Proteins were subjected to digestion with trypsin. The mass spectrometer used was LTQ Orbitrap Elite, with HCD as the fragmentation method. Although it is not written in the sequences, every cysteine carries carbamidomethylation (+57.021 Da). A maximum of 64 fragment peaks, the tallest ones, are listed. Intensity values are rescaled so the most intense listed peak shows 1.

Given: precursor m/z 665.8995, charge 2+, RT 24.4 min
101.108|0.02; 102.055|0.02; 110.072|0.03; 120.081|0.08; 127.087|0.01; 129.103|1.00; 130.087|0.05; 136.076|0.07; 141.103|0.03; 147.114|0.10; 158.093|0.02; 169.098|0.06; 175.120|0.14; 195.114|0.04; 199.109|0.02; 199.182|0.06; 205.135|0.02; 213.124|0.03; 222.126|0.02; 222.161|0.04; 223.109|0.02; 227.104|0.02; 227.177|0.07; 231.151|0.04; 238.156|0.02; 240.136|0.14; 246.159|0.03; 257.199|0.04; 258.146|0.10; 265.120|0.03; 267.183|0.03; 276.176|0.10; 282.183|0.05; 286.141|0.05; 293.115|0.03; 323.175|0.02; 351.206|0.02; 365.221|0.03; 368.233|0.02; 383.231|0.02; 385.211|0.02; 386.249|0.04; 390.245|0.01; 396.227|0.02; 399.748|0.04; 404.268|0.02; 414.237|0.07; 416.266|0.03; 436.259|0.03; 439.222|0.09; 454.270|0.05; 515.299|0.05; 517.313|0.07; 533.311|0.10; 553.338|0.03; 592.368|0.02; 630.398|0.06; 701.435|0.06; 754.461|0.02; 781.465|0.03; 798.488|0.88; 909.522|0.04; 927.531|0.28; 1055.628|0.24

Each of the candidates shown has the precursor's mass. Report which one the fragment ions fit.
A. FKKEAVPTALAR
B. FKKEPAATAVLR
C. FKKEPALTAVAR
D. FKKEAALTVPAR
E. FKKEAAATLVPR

Choice C, FKKEPALTAVAR. Ion types: b and y; matched: 10 for A, 12 for B, 15 for C, 10 for D and 9 for E.

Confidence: secure, 99%
Annotation: y(1) = 175.12, y(2) = 246.16, y(4) = 416.27, y(5) = 517.31, y(6) = 630.40, y(7) = 701.44, y(8) = 798.49, y(8)++ = 399.75, y(9) = 927.53, y(10) = 1055.63, y(11)++ = 592.37, b(2) = 276.18, b(3) = 404.27, b(4) = 533.31, b(6)++ = 351.21, y(1)-NH3 = 158.09, y(8)-NH3 = 781.47, y(9)-H2O = 909.52, b(4)-H2O = 515.30, int(PA-CO) = 141.10, int(PA) = 169.10, int(EP-CO) = 199.11, int(EP) = 227.10, int(KE-H2O) = 240.14, int(KK) = 257.20, int(KE) = 258.15, int(PAL) = 282.18, int(PALT) = 383.23, int(PALTA) = 454.27, int(PALTAV) = 553.34, imm. K = 101.11, imm. E = 102.06, imm. F = 120.08